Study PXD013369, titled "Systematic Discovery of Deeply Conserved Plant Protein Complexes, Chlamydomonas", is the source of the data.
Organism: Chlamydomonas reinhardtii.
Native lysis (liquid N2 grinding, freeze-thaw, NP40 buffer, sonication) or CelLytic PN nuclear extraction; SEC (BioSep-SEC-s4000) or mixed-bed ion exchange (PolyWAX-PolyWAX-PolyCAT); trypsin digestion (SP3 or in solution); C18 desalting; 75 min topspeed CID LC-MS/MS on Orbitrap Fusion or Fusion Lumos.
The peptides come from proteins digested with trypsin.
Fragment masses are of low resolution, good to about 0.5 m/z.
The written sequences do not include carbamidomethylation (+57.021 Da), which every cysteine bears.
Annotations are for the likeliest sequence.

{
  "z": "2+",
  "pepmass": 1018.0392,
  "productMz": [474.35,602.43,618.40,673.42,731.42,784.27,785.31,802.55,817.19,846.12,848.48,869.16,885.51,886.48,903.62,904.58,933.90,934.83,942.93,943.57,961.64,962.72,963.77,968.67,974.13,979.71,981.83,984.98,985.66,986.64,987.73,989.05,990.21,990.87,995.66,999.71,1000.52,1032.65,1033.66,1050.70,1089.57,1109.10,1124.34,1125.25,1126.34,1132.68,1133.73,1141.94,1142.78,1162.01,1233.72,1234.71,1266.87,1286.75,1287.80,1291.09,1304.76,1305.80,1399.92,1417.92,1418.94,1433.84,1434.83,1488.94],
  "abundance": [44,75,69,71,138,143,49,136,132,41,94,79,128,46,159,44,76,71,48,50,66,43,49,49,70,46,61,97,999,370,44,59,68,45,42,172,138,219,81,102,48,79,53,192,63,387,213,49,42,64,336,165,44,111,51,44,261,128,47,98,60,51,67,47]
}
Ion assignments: y8 at 985.66 | y9 at 1132.68 | y8 M+1 at 986.64 | y10 at 1233.72 | y11 at 1304.76 | b10-18 at 1032.65 | y9 M+1 at 1133.73 | b9 at 903.62 | b7 at 731.42 | b8 at 802.55 | y11 M+1 at 1305.80 | b9-18 at 885.51 | y11-18 at 1286.75 | b10 at 1050.70 | y12 at 1417.92 | y4 at 602.43 | y5 at 673.42 | b6 at 618.40 | y12 M+1 at 1418.94 | b14 at 1433.84 | y8-17 at 968.67 | y13 at 1488.94 | y12-18 at 1399.92 | b9 M+1 at 904.58 | y3 at 474.35
Call: ALYAQALATFPSQAQIWR
Confidence: confident, 99%
Mods: none | Monoisotopic mass: 2034.0687 Da | Share of listed intensity explained: 60% | Bond coverage: 9 of 17 | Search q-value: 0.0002 | Source protein: PRP1 splicing factor N-terminal domain-containing protein (CHLRE_14g633650v5, A0A2K3CYX5) | Residues: 561-578 | Organism: Chlamydomonas reinhardtii | Precursor neutral mass: 2034.064 Da | Order not fixed by the main ion series: A1-Q5, P11-Q13, I16-R18